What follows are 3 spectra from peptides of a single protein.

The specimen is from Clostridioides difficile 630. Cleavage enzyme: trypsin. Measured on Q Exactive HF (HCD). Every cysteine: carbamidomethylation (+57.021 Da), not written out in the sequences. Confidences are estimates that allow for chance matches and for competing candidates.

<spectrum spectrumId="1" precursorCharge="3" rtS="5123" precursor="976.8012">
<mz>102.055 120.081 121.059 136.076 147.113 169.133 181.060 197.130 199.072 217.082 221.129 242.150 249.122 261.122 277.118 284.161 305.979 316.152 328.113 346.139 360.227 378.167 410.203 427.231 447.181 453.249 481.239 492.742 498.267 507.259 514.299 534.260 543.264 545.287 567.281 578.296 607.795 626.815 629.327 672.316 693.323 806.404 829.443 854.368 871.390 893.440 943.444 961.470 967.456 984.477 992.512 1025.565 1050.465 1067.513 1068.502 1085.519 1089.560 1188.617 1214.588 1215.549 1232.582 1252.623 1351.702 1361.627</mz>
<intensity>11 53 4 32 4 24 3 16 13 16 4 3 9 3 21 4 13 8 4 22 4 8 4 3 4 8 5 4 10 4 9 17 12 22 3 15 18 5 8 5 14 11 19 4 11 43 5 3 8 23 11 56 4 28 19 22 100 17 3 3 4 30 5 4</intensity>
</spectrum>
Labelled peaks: y1 +K = 147.11, y3 +NV = 360.23, y4 +M(ox) = 507.26, y5 +A = 578.30, y6 +D = 693.32, y7 +L = 806.40, y8 +S = 893.44, y9 +V = 992.51, y10 +P = 1089.56, y10²⁺ = 545.29, y11 +Y = 1252.62, y11²⁺ = 626.82, y12 +V = 1351.70, b3 +IAG = 242.15, b5 +AN = 427.23, b6 +A = 498.27, b10 = 871.39, b11 +L = 984.48, b12 +T = 1085.52, b13 +F = 1232.58, b14 +E = 1361.63, y5-CH4SO = 514.30, y6-CH4SO = 629.33, y8-CH4SO = 829.44, y10-CH4SO = 1025.57, b5-NH3 = 410.20, b6-NH3 = 481.24, b7-H2O = 567.28, b10-NH3 = 854.37, b11-NH3 = 967.46, b12-H2O = 1067.51, b12-NH3 = 1068.50, b13-H2O = 1214.59, b13-NH3 = 1215.55, int. PV-CO = 169.13, int. PV = 197.13, int. ES-H2O = 199.07, int. ES = 217.08, int. TF-CO = 221.13, int. TF = 249.12, int. YP = 261.12, int. FE = 277.12, int. PVS = 284.16, int. SEV = 316.15, int. TFE = 378.17, imm(E) = 102.06, imm(F) = 120.08, imm(Y) = 136.08
Call: IAGANASGDNLTFESEVYPVSLDAM(ox)NVK
Confidence: 99%

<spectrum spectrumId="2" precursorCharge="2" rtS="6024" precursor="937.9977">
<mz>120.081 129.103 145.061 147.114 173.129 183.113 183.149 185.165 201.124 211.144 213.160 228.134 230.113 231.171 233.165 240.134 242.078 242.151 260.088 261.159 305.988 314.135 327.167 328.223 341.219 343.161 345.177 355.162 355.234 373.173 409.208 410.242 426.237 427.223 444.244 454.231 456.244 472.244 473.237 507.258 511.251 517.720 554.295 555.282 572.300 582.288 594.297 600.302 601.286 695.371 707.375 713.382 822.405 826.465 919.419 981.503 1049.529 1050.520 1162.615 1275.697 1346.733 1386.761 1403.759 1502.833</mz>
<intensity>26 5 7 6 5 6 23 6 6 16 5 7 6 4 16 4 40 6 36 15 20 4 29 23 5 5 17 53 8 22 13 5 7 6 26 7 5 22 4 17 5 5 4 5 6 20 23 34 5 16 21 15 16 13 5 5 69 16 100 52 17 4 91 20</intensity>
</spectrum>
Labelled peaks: y1 +K = 147.11, y4 +CTV = 507.26, y5 +S = 594.30, y6 +L = 707.38, y7 +D = 822.41, y9 +IN = 1049.53, y10 +L = 1162.62, y11 +I = 1275.70, y12 +A = 1346.73, y13 +G = 1403.76, y14 +V = 1502.83, b3 +DGS = 260.09, b4 +L = 373.17, b5 +V = 472.24, b7 +GA = 600.30, b8 +I = 713.38, b9 +L = 826.47, y1-H2O = 129.10, y8-NH3 = 919.42, b3-H2O = 242.08, b4-H2O = 355.16, b5-H2O = 454.23, b6-H2O = 511.25, b7-H2O = 582.29, b8-H2O = 695.37, a2 = 145.06, a4 = 345.18, a5 = 444.24, a7 = 572.30, int. SL-CO = 173.13, int. SL-H2O = 183.11, int. LV-CO = 185.17, int. SL = 201.12, int. LV = 213.16, int. IN = 228.13, int. GAI = 242.15, int. LIN = 341.22, int. IND = 343.16, int. GAIL = 355.23, int. LIND = 456.24
Call: DGSLVGAILINDLSCTVK
Confidence: 99%

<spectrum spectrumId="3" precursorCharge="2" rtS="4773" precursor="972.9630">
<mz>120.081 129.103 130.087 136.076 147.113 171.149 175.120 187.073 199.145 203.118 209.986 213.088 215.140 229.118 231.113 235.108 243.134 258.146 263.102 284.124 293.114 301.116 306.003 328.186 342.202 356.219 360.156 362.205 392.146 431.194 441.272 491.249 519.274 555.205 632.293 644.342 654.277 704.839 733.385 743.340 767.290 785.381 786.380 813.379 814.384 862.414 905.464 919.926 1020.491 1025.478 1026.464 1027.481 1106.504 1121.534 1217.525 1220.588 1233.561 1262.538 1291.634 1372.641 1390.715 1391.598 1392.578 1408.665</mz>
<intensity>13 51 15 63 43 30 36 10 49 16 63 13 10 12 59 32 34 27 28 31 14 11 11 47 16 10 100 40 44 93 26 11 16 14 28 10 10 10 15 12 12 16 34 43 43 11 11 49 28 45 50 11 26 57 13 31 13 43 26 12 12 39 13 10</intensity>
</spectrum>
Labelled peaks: y1 +K = 147.11, y5 = 519.27, y9 = 905.46, y10 +D = 1020.49, y11 +T = 1121.53, y12 +V = 1220.59, y13 +A = 1291.63, y14 +V = 1390.72, b2 +DF = 263.10, b3 +E = 392.15, b4 +Y = 555.21, b5 +V = 654.28, y1-H2O = 129.10, y1-NH3 = 130.09, a2 = 235.11, int. SIG = 258.15, imm(F) = 120.08, imm(Y) = 136.08
Call: DFEYVAVTDGDTLSIGDK
Confidence: 90%

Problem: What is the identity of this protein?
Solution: Oxidoreductase (CD630_16230, Q186H7).

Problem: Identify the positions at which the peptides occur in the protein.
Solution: DFEYVAVTDGDTLSIGDK (121-138), IAGANASGDNLTFESEVYPVSLDAMNVK (748-775), DGSLVGAILINDLSCTVK (806-823).

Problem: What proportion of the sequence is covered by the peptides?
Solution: That is 64 of 843 residues, so 8%.